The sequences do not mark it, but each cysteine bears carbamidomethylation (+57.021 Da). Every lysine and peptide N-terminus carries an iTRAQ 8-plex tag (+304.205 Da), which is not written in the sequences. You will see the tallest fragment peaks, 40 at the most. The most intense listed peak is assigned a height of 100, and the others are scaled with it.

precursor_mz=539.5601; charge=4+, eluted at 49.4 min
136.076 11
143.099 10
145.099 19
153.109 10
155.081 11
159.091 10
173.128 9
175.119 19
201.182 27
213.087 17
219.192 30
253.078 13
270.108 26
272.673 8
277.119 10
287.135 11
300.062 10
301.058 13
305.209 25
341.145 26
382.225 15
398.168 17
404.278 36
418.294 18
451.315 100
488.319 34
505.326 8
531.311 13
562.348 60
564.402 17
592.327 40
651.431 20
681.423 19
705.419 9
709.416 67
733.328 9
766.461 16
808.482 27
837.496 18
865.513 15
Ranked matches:
1. VTGFVGPDQLADSLK | 0.99
Mods: only the fixed ones; Monoisotopic mass: 2154.2146 Da; Mass error: -1.5 ppm; Intensity explained: 60%; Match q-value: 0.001; Protein: Malate dehydrogenase (C7M84_009706, A0A423T5Y1); Location: 81-95; Organism: Penaeus vannamei; Stretches of unproven order: G6-L10
Ion assignments: 155.081 -> internal-GP, 213.087 -> internal-PD, 270.108 -> internal-GPD, 305.209 -> whole tag, 341.145 -> internal-PDQ, 398.168 -> internal-GPDQ, 404.278 -> b1, 451.315 -> y1, 505.326 -> b2, 531.311 -> y7-NH3^2, 562.348 -> b3, 564.402 -> y2, 651.431 -> y3, 681.423 -> a4, 709.416 -> b4, 766.461 -> y4, 808.482 -> b5, 837.496 -> y5

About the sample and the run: Source organism: Penaeus vannamei. Recorded for this sample: material: hepatopancreas; treatment: white spot syndrome virus infection; time: 12 h post infection. The proteins underwent trypsin digestion. Note that the instrument was Q Exactive HF.